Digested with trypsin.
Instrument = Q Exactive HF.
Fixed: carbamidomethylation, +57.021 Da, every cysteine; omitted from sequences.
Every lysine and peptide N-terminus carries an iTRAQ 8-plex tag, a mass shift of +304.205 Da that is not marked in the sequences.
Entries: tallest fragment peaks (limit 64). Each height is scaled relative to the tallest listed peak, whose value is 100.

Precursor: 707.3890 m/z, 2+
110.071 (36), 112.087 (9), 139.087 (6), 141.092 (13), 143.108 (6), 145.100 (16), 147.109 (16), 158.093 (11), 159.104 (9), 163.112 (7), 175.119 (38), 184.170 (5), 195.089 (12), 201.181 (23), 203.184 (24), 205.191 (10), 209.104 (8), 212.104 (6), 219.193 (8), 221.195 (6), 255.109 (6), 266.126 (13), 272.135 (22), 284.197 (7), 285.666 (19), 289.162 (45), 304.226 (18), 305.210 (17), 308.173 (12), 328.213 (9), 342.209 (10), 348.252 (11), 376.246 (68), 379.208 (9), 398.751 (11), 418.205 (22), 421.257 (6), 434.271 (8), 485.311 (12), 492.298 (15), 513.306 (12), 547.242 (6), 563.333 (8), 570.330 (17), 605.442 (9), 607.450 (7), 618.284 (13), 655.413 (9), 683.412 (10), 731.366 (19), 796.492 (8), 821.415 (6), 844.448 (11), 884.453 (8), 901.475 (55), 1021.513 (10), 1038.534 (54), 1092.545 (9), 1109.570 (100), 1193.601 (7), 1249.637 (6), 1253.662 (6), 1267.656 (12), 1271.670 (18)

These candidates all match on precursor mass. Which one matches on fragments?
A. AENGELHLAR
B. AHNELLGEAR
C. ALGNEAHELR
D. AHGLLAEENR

(D)
b and y ions with a match: 3 for A, 5 for B, 3 for C and 16 for D.

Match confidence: 99%
Assignments: 110.071 [imm(H)] | 112.087 [imm(R-NH3)] | 158.093 [y1-NH3] | 175.119 [y1] | 195.089 [internal HG] | 272.135 [y2-NH3] | 284.197 [internal GLL] | 289.162 [y2] | 305.210 [intact tag] | 308.173 [internal HGL] | 348.252 [a1] | 376.246 [b1] | 398.751 [b5 2+] | 418.205 [y3] | 421.257 [internal HGLL] | 434.271 [b6 2+] | 485.311 [a2] | 513.306 [b2] | 547.242 [y4] | 570.330 [b3] | 618.284 [y5] | 655.413 [a4] | 683.412 [b4] | 731.366 [y6] | 796.492 [b5] | 844.448 [y7] | 884.453 [y8-NH3] | 901.475 [y8] | 1021.513 [y9-NH3] | 1038.534 [y9]